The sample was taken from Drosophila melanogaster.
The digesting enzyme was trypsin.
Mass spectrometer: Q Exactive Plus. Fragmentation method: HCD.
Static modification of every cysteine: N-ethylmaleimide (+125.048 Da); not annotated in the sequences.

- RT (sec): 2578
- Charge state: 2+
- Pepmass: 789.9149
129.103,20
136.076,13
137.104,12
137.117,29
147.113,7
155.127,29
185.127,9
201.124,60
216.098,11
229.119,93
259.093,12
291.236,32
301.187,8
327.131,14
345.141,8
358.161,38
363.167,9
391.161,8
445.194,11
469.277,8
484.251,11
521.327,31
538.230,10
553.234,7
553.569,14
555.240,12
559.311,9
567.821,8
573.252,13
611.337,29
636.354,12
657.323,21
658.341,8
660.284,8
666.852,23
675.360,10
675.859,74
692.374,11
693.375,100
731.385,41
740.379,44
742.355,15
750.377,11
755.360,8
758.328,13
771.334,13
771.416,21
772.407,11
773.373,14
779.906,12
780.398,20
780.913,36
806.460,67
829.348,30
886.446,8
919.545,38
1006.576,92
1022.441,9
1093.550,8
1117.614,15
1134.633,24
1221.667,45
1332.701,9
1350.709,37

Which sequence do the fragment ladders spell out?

In neutral form, the 2+ precursor at m/z 789.9149 has a mass of 1577.815 Da.

The y-ion series, read from the C-terminus, with a start of 19.018 (water plus a proton):
y1 155.127: +136.109 = K(+8.01)
y2 291.236: +136.109 = K(+8.01)
y4 521.327: +230.091 = tentatively E + T, or M + V, order unknown
y5 636.354: +115.027 = D
y6 693.375: +57.021 = G
y7 806.460: +113.085 = L/I
y8 919.545: +113.085 = L/I
y9 1006.576: +87.031 = S
y10 1134.633: +128.057 = Q
y11 1221.667: +87.034 = S
y12 1350.709: +129.042 = E
Subtracting the last y ion from MH+: 228.11 = tentatively D + L/I, or E + V, order unknown

b ladder, read from the N-terminal end, beginning with a proton (1.007):
b2 229.119: +228.112 = tentatively D + L/I, or E + V, or M + P, order unknown
b3 358.161: +129.042 = E
b4 445.194: +87.033 = S
b5 573.252: +128.058 = Q
b6 660.284: +87.032 = S
b7 773.373: +113.089 = L/I
b8 886.446: +113.073 = L/I

These steps get as far as (228.112 Da)ESQSLLGD(230.091 Da)K[+8.0142]K[+8.0142], leaving the gaps open. Each L may be isoleucine.

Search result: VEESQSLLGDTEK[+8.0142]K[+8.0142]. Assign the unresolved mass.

VE weighs 228.111, for the gap of 228.112.
TE weighs 230.090, for the gap of 230.091.
Total: 1577.812 Da calculated, 1577.815 Da from the precursor.

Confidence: 99%
Peaks accounted for:
137.117	y1-H2O+
155.127	y1+
201.124	a2+
216.098	internal SQ
229.119	b2+
259.093	internal EE
291.236	y2+
327.131	internal ESQ-H2O
345.141	internal ESQ
358.161	b3+
445.194	b4+
521.327	y4+
555.240	b5-H2O+
559.311	y10-NH3++
567.821	y10++
573.252	b5+
611.337	y11++
636.354	y5+
660.284	b6+
666.852	y12-H2O++
675.360	y6-H2O+
675.859	y12++
693.375	y6+
740.379	y13++
755.360	b7-H2O+
773.373	b7+
780.913	precursor-H2O++
806.460	y7+
886.446	b8+
919.545	y8+
1006.576	y9+
1117.614	y10-NH3+
1134.633	y10+
1221.667	y11+
1332.701	y12-H2O+
1350.709	y12+